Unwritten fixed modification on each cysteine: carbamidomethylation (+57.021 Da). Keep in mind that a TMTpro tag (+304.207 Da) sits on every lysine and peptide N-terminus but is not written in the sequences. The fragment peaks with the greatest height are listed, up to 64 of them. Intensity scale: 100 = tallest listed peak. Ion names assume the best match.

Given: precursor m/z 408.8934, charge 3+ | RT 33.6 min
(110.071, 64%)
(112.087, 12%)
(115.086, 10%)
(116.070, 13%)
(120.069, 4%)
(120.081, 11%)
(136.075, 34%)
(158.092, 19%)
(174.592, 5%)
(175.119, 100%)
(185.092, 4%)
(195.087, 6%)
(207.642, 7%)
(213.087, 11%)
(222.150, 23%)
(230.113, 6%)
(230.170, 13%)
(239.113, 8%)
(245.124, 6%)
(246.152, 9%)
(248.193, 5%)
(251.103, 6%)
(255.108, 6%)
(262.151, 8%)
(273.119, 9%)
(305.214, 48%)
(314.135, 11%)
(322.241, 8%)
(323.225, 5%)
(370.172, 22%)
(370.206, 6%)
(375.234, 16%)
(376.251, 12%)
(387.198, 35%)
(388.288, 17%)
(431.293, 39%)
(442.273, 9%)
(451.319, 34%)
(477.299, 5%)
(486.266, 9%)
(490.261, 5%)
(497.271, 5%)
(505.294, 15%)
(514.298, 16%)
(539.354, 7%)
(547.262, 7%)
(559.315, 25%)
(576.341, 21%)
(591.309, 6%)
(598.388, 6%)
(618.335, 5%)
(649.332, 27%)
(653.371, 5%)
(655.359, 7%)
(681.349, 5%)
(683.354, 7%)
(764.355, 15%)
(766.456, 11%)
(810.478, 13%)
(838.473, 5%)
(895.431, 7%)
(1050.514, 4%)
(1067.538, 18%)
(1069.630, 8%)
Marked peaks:
y1	175.119
y3	387.198
y4	486.266
y5	649.332
y6	764.355
b2	576.341
b3(2+)	370.206
b4	838.473
y1-NH3	158.092
y2-NH3	273.119
y3-NH3	370.172
b2-NH3	559.315
a4	810.478
immonium R-NH3	112.087
immonium Y	136.075
whole tag	305.214
Peptide matches: {"RDYVPDR": "99%"}
PTMs: only the fixed ones
Bonds covered: 5 of 6
Species: Mus musculus

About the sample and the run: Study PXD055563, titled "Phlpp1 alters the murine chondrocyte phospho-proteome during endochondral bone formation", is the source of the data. The sample was prepared from Mus musculus. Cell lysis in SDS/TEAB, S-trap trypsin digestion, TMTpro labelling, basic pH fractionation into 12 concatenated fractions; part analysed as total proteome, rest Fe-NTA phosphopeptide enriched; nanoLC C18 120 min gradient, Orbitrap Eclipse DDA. Recorded for this sample: material: chondrocytes; extract: total protein (unenriched); fraction: 04. Cleaved with trypsin.